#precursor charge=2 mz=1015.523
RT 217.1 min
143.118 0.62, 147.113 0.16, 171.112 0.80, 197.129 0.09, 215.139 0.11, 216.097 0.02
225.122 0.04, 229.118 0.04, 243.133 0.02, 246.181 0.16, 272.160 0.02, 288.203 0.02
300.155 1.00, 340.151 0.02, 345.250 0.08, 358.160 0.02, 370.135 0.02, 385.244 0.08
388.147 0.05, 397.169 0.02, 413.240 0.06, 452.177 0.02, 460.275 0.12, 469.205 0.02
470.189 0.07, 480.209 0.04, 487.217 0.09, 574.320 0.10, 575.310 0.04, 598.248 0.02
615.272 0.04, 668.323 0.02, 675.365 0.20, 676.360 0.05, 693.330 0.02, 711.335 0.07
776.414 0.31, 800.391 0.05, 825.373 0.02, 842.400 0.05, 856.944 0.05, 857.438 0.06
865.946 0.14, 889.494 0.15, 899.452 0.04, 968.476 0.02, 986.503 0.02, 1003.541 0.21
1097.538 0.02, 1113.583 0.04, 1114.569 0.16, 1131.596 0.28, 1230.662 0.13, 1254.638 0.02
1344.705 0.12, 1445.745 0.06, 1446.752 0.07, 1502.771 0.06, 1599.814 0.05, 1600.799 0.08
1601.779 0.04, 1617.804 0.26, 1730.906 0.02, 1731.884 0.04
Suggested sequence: AVEIN[+0.9840]GTNVQNLTTNDVVK (confidence 0.99)
Mods: deamidation on N5
Theoretical neutral mass: 2029.0328 Da
Bond coverage: 17 of 18
Protein match: PDZ domain-containing protein (TRIADDRAFT_52081, B3RLQ2)
Neutral mass: 2029.031 Da
Residues whose order the peaks leave open: A1-V2
Peaks accounted for: 143.118: a2, 147.113: y1, 171.112: b2, 197.129: internal LT-H2O, 215.139: internal LT, 216.097: internal TN, 225.122: internal EI-H2O, 229.118: internal VE, 243.133: internal EI, 246.181: y2, 272.160: a3, 300.155: b3, 340.151: internal EIN[+0.9840]-H2O, 345.250: y3, 358.160: internal EIN[+0.9840], 385.244: a4, 388.147: internal N[+0.9840]GTN, 413.240: b4, 460.275: y4, 574.320: y5, 668.323: b7-H2O, 675.365: y6, 776.414: y7, 856.944: y16-H2O²⁺, 857.438: y16-NH3²⁺, 865.946: y16²⁺, 889.494: y8, 899.452: b9, 986.503: y9-NH3, 1003.541: y9, 1113.583: y10-H2O, 1114.569: y10-NH3, 1131.596: y10, 1230.662: y11, 1254.638: b12, 1344.705: y12, 1445.745: y13, 1446.752: y13 iso1, 1502.771: y14, 1599.814: y15-H2O, 1600.799: y15-NH3, 1617.804: y15, 1730.906: y16

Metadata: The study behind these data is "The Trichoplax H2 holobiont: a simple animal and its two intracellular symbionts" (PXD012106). The sample was taken from Trichoplax sp. H2. The sample: material: whole animals. Enzymatic digestion was performed using trypsin. Mass spectrometer Q Exactive, fragmentation HCD.